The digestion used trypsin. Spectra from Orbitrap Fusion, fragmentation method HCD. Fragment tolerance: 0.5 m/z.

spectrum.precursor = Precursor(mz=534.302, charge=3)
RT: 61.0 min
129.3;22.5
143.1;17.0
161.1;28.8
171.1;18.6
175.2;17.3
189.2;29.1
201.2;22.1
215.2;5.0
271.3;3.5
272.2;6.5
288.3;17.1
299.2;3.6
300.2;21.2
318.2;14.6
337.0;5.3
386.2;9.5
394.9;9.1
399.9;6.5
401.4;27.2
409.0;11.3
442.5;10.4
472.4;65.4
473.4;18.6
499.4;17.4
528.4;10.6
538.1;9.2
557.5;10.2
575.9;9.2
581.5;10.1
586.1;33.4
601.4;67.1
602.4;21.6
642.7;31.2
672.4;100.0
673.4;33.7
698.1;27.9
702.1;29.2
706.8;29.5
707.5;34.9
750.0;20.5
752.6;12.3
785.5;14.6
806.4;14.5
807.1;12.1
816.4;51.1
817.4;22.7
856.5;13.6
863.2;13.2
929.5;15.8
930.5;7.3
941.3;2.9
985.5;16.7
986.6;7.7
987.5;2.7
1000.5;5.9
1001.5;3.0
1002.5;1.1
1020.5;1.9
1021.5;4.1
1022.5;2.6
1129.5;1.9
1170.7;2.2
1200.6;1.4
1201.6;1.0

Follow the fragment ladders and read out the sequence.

The precursor at m/z 534.302, charge 3+, has a neutral mass of 1599.884 Da.

y-ion series, C-terminus onward, starting at 19.018 (water plus a proton):
y1 175.2: +156.2 = R
y2 288.3: +113.1 = L/I
y3 401.4: +113.1 = L/I
y4 472.4: +71.0 = A
y5 601.4: +129.0 = E
y6 672.4: +71.0 = A
y7 785.5: +113.1 = L/I
y8 856.5: +71.0 = A
y9 985.5: +129.0 = E
y11 1170.7: +185.2 = a gap, perhaps A + N, or G + K/Q
MH+ exceeds the last y ion by 430.2, corresponding to an unresolved gap

In the b series, reading runs from the N-terminus and begins at a proton (1.007):
b2 189.2: +188.2 = a gap, perhaps G + M, or S + T
b3 318.2: +129.0 = E
b 816.4: +498.2 = an unresolved gap
b 929.5: +113.1 = L/I
b 1000.5: +71.0 = A

b 318.2 plus y 1170.7 differs from the neutral mass plus two protons by 113.0 = L/I

Sequence with mass gaps: [188.2]EL[185.2]EALAEALLR. Each L may be isoleucine.

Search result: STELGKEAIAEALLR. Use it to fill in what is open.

ST weighs 188.080, for the gap of 188.2.
GK weighs 185.116, for the gap of 185.2.
Whole peptide: calculated 1599.883 Da, measured 1599.884.

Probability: 99%
What each peak is: y6 at 672.4; y5 at 601.4; y4 at 472.4; b8 at 816.4; y6+i at 673.4; y11^2 at 586.1; y12^2 at 642.7; b2 at 189.2; a2 at 161.1; y13-H2O^2 at 698.1; y3 at 401.4; b8+i at 817.4; y3^2 at 201.2; y5+i at 602.4; b3-H2O at 300.2; b2-H2O at 171.1; y4+i at 473.4; y1 at 175.2; y2 at 288.3; y9 at 985.5; b9 at 929.5; y7 at 785.5; b3 at 318.2; y8 at 856.5; b8^2 at 409.0; p-H2O^3 at 528.4; y10^2 at 557.5; y9+i at 986.6; b9+i at 930.5; b8-H2O^2 at 399.9; b10 at 1000.5; y6^2 at 337.0; y2-NH3 at 271.3; b10+i at 1001.5; y11 at 1170.7